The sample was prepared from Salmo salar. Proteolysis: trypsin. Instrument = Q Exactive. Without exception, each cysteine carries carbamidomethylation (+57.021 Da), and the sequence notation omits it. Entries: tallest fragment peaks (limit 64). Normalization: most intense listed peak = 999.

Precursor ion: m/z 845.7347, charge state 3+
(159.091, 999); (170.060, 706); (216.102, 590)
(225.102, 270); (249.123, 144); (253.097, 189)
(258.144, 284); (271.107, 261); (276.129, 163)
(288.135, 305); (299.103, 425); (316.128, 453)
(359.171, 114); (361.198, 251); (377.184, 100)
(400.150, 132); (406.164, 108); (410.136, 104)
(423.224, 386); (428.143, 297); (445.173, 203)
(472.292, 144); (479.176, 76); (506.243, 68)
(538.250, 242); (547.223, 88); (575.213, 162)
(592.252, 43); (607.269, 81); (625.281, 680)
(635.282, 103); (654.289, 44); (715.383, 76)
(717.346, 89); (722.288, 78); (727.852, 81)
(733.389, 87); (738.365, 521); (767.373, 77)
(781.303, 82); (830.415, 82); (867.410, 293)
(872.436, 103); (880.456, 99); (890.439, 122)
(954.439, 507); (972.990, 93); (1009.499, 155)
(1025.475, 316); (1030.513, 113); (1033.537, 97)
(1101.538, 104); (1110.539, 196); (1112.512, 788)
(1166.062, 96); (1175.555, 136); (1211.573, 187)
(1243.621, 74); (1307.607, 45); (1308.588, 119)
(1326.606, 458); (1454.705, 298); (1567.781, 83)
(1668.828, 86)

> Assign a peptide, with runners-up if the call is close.
WEEFFQTLKDVSASEISDFEK
Posterior probability: 99%

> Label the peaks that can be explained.
159.091: Imm-W; 1112.512: y10; 625.281: y5; 738.365: y6; 954.439: y8; 1326.606: y12; 316.128: b2; 423.224: y3; 1025.475: y9; 288.135: a2; 1454.705: y13; 867.410: y7; 258.144: y2-H2O; 538.250: y4; 445.173: b3; 1110.539: y19(2+); 1211.573: y11; 890.439: y16-NH3(2+); 1308.588: y12-H2O; 359.171: internal FQT-H2O; 1101.538: y19-H2O(2+); 377.184: internal FQT; 1166.062: y20-H2O(2+); 1668.828: y15; 1567.781: y14; 607.269: y5-H2O; 727.852: y13(2+); 479.176: internal SDFE; 1307.607: b10-NH3

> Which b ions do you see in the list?
b2 and b3.

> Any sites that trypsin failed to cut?
The count is 1, after K9.